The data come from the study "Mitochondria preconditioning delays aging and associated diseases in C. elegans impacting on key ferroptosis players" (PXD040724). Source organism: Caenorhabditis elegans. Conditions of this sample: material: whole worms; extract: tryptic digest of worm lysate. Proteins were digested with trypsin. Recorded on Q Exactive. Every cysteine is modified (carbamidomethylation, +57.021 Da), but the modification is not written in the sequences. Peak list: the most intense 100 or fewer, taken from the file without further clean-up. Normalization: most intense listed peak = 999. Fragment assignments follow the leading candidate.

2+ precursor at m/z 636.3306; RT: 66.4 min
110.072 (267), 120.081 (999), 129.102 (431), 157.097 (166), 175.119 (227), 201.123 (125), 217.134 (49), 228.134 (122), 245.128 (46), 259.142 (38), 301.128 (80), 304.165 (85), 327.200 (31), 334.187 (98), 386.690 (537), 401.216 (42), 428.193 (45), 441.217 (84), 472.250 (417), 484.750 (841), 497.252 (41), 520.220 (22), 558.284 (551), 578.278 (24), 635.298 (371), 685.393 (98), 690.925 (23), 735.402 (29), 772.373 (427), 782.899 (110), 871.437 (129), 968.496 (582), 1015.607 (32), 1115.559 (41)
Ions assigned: 175.119 -> y1, 472.250 -> y4, 772.373 -> y6, 386.690 -> y6++, 871.437 -> y7, 1115.559 -> y9, 558.284 -> y9++, 157.097 -> b2, 304.165 -> b3, 401.216 -> b4, 968.496 -> b9, 484.750 -> b9++, 129.102 -> a2, 217.134 -> internal-FP-CO, 245.128 -> internal-FP, 301.128 -> internal-HY, 334.187 -> internal-PVH, 497.252 -> internal-PVHY, 110.072 -> immonium H, 120.081 -> immonium F
Best hit: GVFPVHYPAER (secure)
Modifications: none; Chemical formula: C60H86N16O15; Calculated mass: 1270.6459 Da; Explained intensity: 84%; Organism: Caenorhabditis elegans; Neutral mass: 1270.647 Da; Order not shown by the fragments: G1-V2, H6-Y7, P8-A9